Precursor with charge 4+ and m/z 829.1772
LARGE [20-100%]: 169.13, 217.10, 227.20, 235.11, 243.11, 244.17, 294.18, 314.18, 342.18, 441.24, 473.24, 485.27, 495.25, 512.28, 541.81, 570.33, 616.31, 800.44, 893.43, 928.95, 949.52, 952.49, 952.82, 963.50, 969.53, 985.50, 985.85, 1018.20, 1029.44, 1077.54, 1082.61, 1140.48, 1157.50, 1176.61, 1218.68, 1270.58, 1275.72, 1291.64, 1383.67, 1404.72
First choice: FDPVNFVRQGALIASAMILIQH[Carbamidomethyl]TDQSC[Carbamidomethyl]PK
Confidence: 0.35
Peak annotations: 893.43 -> y(15)^2+ | 928.95 -> y(16)^2+ | 952.82 -> y(25)^3+ 13C | 985.50 -> y(17)^2+ | 244.17 -> y(2) | 235.11 -> a(2) | 1270.58 -> y(10) | 1029.44 -> y(8) | 616.31 -> b(11)^2+ | 1157.50 -> y(9) | 1140.48 -> y(9)-NH3 | 952.49 -> y(25)^3+ | 1383.67 -> y(11)

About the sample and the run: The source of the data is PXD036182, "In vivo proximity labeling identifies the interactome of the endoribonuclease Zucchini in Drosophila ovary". Taxon: Drosophila melanogaster. Conditions of this sample: material: ovary; extract: streptavidin-enriched biotinylated peptides. Proteolysis: trypsin. Fragment spectra were generated by HCD and measured on Orbitrap Eclipse.